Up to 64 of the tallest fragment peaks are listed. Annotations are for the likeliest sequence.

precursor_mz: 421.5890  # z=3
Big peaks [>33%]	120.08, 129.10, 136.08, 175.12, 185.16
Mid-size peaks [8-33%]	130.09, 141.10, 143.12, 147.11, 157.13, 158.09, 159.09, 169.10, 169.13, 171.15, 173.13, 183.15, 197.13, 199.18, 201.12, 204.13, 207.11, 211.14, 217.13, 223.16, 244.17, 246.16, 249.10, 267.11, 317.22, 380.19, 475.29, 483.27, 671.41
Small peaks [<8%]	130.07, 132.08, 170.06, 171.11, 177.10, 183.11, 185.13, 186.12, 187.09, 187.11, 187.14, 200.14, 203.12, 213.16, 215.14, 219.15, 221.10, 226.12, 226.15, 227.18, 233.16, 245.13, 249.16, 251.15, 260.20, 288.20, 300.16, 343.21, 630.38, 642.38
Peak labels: 147.11: y(1) +K | 204.13: y(2) +G | 317.22: y(3) +L | 475.29: y(5) +SA | 671.41: y(7) +PV | 213.16: b(2) +VL | 129.10: y(1)-H2O | 130.09: y(1)-NH3 | 186.12: y(2)-H2O | 187.11: y(2)-NH3 | 185.16: a(2)
Candidate sequences:
1. VLEHIPVSALGK 95%
PTMs: none
Monoisotopic mass: 1261.7394 Da
Mass error: +4.5 ppm
Matched intensity: 23%
Backbone bonds with an ion: 6 of 11

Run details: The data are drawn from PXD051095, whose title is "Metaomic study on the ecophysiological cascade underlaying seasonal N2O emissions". Bead-beating in TEAB/NaDOC/B-PER, TCA precipitation, urea, DTT/IAA, trypsin digestion, HLB SPE; nanoLC C18 150-min gradient on Q Exactive Plus, DDA top10 HCD. The peptides result from digestion with trypsin. Fragmentation: HCD; instrument: Q Exactive Plus.